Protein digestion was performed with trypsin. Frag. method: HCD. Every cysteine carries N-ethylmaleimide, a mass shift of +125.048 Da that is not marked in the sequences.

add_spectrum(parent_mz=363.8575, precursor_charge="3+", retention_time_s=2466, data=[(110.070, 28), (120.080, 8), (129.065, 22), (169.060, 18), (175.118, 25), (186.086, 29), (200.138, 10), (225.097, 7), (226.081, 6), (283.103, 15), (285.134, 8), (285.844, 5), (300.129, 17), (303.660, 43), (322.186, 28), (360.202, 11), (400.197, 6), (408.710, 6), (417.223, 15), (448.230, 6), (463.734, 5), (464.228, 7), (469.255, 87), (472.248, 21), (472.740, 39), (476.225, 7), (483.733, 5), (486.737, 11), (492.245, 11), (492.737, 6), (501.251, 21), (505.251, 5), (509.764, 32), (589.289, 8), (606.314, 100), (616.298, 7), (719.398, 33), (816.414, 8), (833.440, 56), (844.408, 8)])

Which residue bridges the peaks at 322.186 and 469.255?
Difference 147.069, in line with phenylalanine (F) (residue mass 147.068).

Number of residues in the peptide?
The peptide has 9 residues.

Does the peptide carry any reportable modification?
No.

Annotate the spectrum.
175.118 [y(1)], 322.186 [y(2)], 469.255 [y(3)], 606.314 [y(4)], 303.660 [y(4)^2], 719.398 [y(5)], 360.202 [y(5)^2], 833.440 [y(6)], 417.223 [y(6)^2], 509.764 [y(8)^2], 129.065 [b(2)], 589.289 [y(4)-NH3], 816.414 [y(6)-NH3], 408.710 [y(6)-NH3^2], 472.740 [y(7)-NH3^2], 501.251 [y(8)-NH3^2], 186.086 [int. GQ], 285.134 [int. HF], 300.129 [int. GQN], 110.070 [immonium H], 120.080 [immonium F]

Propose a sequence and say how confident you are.
AGQNLHFFR
Match probability: 99%